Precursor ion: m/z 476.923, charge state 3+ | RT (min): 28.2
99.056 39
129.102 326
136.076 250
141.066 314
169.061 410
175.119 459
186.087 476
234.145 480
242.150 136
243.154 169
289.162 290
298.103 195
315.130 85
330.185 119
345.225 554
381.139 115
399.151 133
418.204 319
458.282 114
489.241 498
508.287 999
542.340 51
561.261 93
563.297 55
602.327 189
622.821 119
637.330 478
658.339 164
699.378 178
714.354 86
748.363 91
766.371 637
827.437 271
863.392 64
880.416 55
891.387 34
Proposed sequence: IATRGAEQLAEGGR
Match confidence: 0.99
Next best: none found
Chemical formula: C58H101N21O21; Monoisotopic mass: 1427.7481 Da; Cleavages seen: 8 of 13; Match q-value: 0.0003; Taxon: Mus musculus; Order not fixed by the main ion series: T3-E7
Peaks accounted for:
175.119: y1+
289.162: y3+
418.204: y4+
489.241: y5+
563.297: y11-H2O++
602.327: y6+
622.821: y12++
658.339: y13++
699.378: b7+
827.437: b8+
Apparently also in the isolation window: ANEEYGLR (2+, m/z 476.23): b2+ 186.087, b3+ 315.130, y3+ 345.225, y4+ 508.287, y5+ 637.330, y6+ 766.371, y7+ 880.416

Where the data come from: Sampled organism(s): Mus musculus. Sample conditions: material: nuclear extract; extract: GFP-trap immunoprecipitate. The peptides result from digestion with trypsin. Recorded with HCD fragmentation (instrument: Q Exactive HF-X).